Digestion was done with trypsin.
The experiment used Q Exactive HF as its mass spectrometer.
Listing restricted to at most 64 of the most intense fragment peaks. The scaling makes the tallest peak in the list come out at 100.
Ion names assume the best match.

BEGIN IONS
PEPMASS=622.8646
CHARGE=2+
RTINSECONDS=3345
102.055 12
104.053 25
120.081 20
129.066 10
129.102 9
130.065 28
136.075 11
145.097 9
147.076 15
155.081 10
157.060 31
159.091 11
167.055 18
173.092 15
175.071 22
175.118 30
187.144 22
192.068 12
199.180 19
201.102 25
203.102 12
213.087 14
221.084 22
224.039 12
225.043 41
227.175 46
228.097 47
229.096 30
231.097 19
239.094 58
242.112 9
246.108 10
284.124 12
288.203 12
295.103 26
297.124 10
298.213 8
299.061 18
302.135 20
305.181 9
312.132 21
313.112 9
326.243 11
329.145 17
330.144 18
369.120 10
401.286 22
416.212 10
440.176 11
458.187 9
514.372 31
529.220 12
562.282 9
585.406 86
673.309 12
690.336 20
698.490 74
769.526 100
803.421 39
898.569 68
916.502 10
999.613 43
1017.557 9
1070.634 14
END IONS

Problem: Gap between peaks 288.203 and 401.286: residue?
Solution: The spacing comes out at 113.083. That corresponds to leucine or isoleucine (L/I), residue mass 113.084.

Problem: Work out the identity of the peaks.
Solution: 175.118 [y1+]; 288.203 [y2+]; 401.286 [y3+]; 514.372 [y4+]; 585.406 [y5+]; 698.490 [y6+]; 769.526 [y7+]; 898.569 [y8+]; 999.613 [y9+]; 175.071 [b2+]; 246.108 [b3+]; 157.060 [b2-H2O+]; 228.097 [b3-H2O+]; 329.145 [b4-H2O+]; 458.187 [b5-H2O+]; 529.220 [b6-H2O+]; 147.076 [a2+]; 145.097 [int(AT-CO)]; 155.081 [int(AT-H2O)]; 173.092 [int(AT)]; 199.180 [int(LL-CO)]; 203.102 [int(TE-CO)]; 213.087 [int(TE-H2O)]; 227.175 [int(LL)]; 231.097 [int(TE)]; 284.124 [int(ATE-H2O)]; 298.213 [int(IAL)]; 302.135 [int(ATE)]; 102.055 [immonium E]

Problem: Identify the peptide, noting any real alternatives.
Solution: SSATEAIALLLR
Confidence in the match: 99%

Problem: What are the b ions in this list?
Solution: b2 and b3.

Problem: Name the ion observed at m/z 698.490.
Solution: m/z 698.490, ion y6+, the last 6 residues (IALLLR), charge 1+.